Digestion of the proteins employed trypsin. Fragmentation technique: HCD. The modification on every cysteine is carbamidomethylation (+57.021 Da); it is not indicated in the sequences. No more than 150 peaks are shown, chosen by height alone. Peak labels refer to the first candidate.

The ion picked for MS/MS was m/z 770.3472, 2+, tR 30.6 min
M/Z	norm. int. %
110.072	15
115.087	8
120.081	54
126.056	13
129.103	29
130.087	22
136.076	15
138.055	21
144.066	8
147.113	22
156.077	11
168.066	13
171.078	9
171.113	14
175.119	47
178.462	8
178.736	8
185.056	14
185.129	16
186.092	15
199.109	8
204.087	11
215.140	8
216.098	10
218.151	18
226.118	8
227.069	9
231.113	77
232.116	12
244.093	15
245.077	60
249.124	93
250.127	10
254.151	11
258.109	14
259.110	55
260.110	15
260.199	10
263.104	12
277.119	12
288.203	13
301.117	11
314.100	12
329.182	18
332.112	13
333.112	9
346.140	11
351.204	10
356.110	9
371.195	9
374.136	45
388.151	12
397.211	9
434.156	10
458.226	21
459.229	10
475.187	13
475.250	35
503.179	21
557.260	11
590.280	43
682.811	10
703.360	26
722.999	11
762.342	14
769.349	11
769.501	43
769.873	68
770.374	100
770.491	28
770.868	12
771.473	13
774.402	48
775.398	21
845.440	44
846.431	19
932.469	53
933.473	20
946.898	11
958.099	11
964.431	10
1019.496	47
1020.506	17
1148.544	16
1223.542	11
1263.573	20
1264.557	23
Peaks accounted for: Imm-F = 120.081; y1-18 = 129.103; y1-17 = 130.087; y1 = 147.113; internal-AL = 185.129; internal-DQ-28 = 216.098; y2 = 218.151; internal-DE-18 = 227.069; internal-DQ = 244.093; internal-DE = 245.077; a2 = 249.124; a2 M+1 = 250.127; internal-QE = 258.109; b2-18 = 259.110; b2-18 M+1 = 260.110; internal-FD = 263.104; b2 = 277.119; internal-DES-18 = 314.100; y3-18 = 329.182; internal-DES = 332.112; internal-AALD = 371.195; b3-18 = 374.136; y4-17 = 458.226; y4-17 M+1 = 459.229; y4 = 475.250; b4-18 = 503.179; y5 = 590.280; y6 = 703.360; y7 = 774.402; y8 = 845.440; y9 = 932.469; y9 M+1 = 933.473; y10 = 1019.496; y10 M+1 = 1020.506; y11 = 1148.544; y12 = 1263.573
Candidate: EFDESSAALDQEAK
Match probability: 99%
PTMs: none
Elemental formula: C64H98N16O28
Calculated mass: 1538.6736 Da
Mass error: +4.0 ppm
Matched intensity: 52%
Bond coverage: 11 of 13
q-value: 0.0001
Order not fixed by the main ion series: E1-F2, Q11-E12